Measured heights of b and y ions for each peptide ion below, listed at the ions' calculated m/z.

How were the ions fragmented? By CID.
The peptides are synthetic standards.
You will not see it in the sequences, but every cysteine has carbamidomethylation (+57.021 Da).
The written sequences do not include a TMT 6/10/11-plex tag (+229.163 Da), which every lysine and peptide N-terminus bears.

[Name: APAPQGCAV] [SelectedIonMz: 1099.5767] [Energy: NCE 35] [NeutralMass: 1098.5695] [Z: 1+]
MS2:
398.260 : 30 "b2"
406.175 : 10 "y4"
469.297 : 230 "b3"
631.287 : 840 "y6"
694.409 : 130 "b5"
702.324 : 50 "y7"
751.430 : 70 "b6"
799.377 : 1000 "y8"
911.461 : 210 "b7"
982.498 : 250 "b8"
//

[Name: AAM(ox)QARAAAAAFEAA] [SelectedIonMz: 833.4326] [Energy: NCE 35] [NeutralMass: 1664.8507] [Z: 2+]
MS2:
579.816 : 111 "b10(2+)"
615.335 : 278 "b11(2+)"
688.869 : 222 "b12(2+)"
721.352 : 833 "y8"
753.390 : 1000 "b13(2+)"
788.909 : 833 "b14(2+)"
792.389 : 56 "y9"
1229.662 : 56 "b11"
//

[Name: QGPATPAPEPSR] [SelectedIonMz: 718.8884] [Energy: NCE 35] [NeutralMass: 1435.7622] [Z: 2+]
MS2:
358.229 : 440 "b1"
359.204 : 630 "y3"
415.250 : 230 "b2"
488.246 : 10 "y4"
512.303 : 10 "b3"
583.340 : 170 "b4"
585.299 : 200 "y5"
656.336 : 150 "y6"
684.388 : 520 "b5"
753.389 : 570 "y7"
781.441 : 20 "b6"
852.478 : 450 "b7"
854.437 : 120 "y8"
925.474 : 30 "y9"
1022.527 : 360 "y10"
1078.573 : 770 "b9"
1079.548 : 1000 "y11"
1262.658 : 70 "b11"
//

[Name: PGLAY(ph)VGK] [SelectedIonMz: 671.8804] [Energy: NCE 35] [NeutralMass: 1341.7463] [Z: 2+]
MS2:
327.223 : 10 "b1"
376.276 : 300 "y1"
384.244 : 510 "b2"
433.297 : 430 "y2"
480.262 : 20 "y6(2+)"
497.328 : 820 "b3"
532.366 : 390 "y3"
568.366 : 550 "b4"
775.395 : 500 "y4"
811.395 : 300 "b5"
846.432 : 1000 "y5"
910.464 : 350 "b6"
959.516 : 360 "y6"
967.485 : 330 "b7"
1016.538 : 240 "y7"
//

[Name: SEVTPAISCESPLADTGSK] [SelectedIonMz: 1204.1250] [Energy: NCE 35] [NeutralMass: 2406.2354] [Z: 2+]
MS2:
376.276 : 50 "y1"
446.245 : 430 "b2"
463.308 : 50 "y2"
520.329 : 120 "y3"
545.313 : 460 "b3"
621.377 : 960 "y4"
646.361 : 790 "b4"
736.404 : 270 "y5"
743.414 : 30 "b5"
807.441 : 260 "y6"
814.451 : 500 "b6"
881.448 : 80 "y15(2+)"
920.525 : 50 "y7"
927.535 : 640 "b7"
931.972 : 20 "y16(2+)"
981.506 : 20 "y17(2+)"
1014.567 : 180 "b8"
1017.578 : 770 "y8"
1104.610 : 550 "y9"
1174.598 : 70 "b9"
1233.652 : 100 "y10"
1303.640 : 330 "b10"
1390.672 : 350 "b11"
1393.683 : 230 "y11"
1480.715 : 1000 "y12"
1487.725 : 20 "b12"
1593.799 : 200 "y13"
1600.809 : 130 "b13"
1664.836 : 60 "y14"
1671.846 : 130 "b14"
1761.889 : 970 "y15"
1786.873 : 480 "b15"
1862.937 : 260 "y16"
1887.921 : 40 "b16"
1944.942 : 20 "b17"
1962.005 : 70 "y17"
//

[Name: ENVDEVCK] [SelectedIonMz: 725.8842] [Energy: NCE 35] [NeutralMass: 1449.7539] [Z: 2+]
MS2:
359.213 : 160 "b1"
376.276 : 150 "y1"
473.256 : 190 "b2"
536.306 : 310 "y2"
572.324 : 170 "b3"
635.375 : 290 "y3"
687.351 : 1000 "b4"
764.417 : 830 "y4"
816.394 : 350 "b5"
879.444 : 350 "y5"
915.462 : 210 "b6"
978.513 : 130 "y6"
1075.493 : 140 "b7"
1092.556 : 300 "y7"
//

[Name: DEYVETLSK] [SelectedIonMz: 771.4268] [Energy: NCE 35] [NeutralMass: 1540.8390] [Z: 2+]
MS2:
345.197 : 490 "b1"
376.276 : 490 "y1"
463.308 : 790 "y2"
474.240 : 770 "b2"
576.392 : 490 "y3"
599.332 : 20 "y8(2+)"
637.303 : 830 "b3"
677.440 : 1000 "y4"
736.371 : 800 "b4"
806.482 : 970 "y5"
865.414 : 920 "b5"
905.551 : 660 "y6"
966.462 : 460 "b6"
1068.614 : 880 "y7"
1079.546 : 380 "b7"
1166.578 : 330 "b8"
1197.656 : 490 "y8"
//

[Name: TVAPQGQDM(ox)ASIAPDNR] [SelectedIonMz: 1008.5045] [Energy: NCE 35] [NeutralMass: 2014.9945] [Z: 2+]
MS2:
289.162 : 430 "y2"
331.218 : 170 "b1"
404.189 : 50 "y3"
430.286 : 370 "b2"
501.323 : 1000 "b3"
572.279 : 290 "y5"
685.363 : 60 "y6"
726.435 : 150 "b5"
772.395 : 110 "y7"
783.456 : 50 "b6"
793.865 : 30 "y15(2+)"
843.432 : 60 "y8"
911.515 : 180 "b7"
990.467 : 690 "y9"
1026.542 : 830 "b8"
1105.494 : 40 "y10"
1173.577 : 20 "b9"
1244.614 : 80 "b10"
1290.574 : 100 "y12"
1331.646 : 50 "b11"
1444.730 : 220 "b12"
1515.767 : 970 "b13"
1586.723 : 210 "y15"
1612.820 : 10 "b14"
1685.791 : 60 "y16"
1727.847 : 910 "b15"
1841.890 : 60 "b16"
//

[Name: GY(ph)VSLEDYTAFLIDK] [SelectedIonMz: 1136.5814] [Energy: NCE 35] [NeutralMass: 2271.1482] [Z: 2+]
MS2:
376.276 : 410 "y1"
491.303 : 200 "y2"
530.221 : 70 "b2"
604.387 : 160 "y3"
629.290 : 80 "b3"
657.861 : 10 "y9(2+)"
716.322 : 40 "b4"
717.471 : 210 "y4"
722.382 : 10 "y10(2+)"
822.440 : 30 "y12(2+)"
829.406 : 60 "b5"
864.539 : 230 "y5"
871.974 : 10 "y13(2+)"
935.576 : 210 "y6"
958.448 : 240 "b6"
993.489 : 100 "y14(2+)"
1036.624 : 210 "y7"
1073.475 : 1000 "b7"
1199.687 : 530 "y8"
1236.539 : 110 "b8"
1314.714 : 170 "y9"
1337.586 : 30 "b9"
1408.624 : 60 "b10"
1443.757 : 110 "y10"
1555.692 : 120 "b11"
1556.841 : 170 "y11"
1643.873 : 80 "y12"
1668.776 : 120 "b12"
1742.941 : 20 "y13"
1781.860 : 80 "b13"
1896.887 : 220 "b14"
//

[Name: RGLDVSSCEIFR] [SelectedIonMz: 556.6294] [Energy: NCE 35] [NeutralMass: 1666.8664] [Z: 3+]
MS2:
175.119 : 40 "y1"
193.639 : 10 "b1(2+)"
222.150 : 30 "b2(2+)"
278.692 : 30 "b3(2+)"
322.187 : 40 "y2"
336.206 : 1000 "b4(2+)"
362.676 : 20 "y5(2+)"
385.740 : 50 "b5(2+)"
429.256 : 60 "b6(2+)"
435.271 : 130 "y3"
443.293 : 20 "b2"
472.772 : 30 "b7(2+)"
564.314 : 80 "y4"
617.308 : 320 "b9(2+)"
671.404 : 40 "b4"
673.850 : 210 "b10(2+)"
724.345 : 80 "y5"
747.385 : 120 "b11(2+)"
770.472 : 30 "b5"
811.377 : 90 "y6"
898.409 : 130 "y7"
997.477 : 400 "y8"
1233.609 : 10 "b9"
//

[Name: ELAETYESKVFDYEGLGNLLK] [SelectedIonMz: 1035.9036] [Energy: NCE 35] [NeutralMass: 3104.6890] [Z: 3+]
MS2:
359.213 : 50 "b1"
376.276 : 80 "y1"
472.297 : 40 "b2"
489.360 : 50 "y2"
543.334 : 50 "b3"
602.444 : 30 "y3"
672.377 : 80 "b4"
716.487 : 30 "y4"
755.414 : 160 "b9(2+)"
773.424 : 150 "b5"
804.948 : 160 "b10(2+)"
878.482 : 110 "b11(2+)"
886.592 : 50 "y6"
936.488 : 1000 "b6"
943.614 : 170 "y7"
977.574 : 30 "y13(2+)"
1017.527 : 100 "b13(2+)"
1021.090 : 80 "y14(2+)"
1065.530 : 80 "b7"
1072.656 : 50 "y8"
1082.049 : 220 "b14(2+)"
1085.612 : 30 "y15(2+)"
1110.559 : 120 "b15(2+)"
1152.562 : 40 "b8"
1167.143 : 160 "y16(2+)"
1195.612 : 50 "b17(2+)"
1217.667 : 90 "y17(2+)"
1235.720 : 310 "y9"
1252.634 : 110 "b18(2+)"
1282.188 : 60 "y18(2+)"
1309.176 : 110 "b19(2+)"
1317.707 : 80 "y19(2+)"
1350.747 : 60 "y10"
1365.718 : 40 "b20(2+)"
1374.249 : 70 "y20(2+)"
1497.815 : 60 "y11"
1509.820 : 10 "b9"
1596.883 : 20 "y12"
1608.889 : 10 "b10"
1870.984 : 10 "b12"
//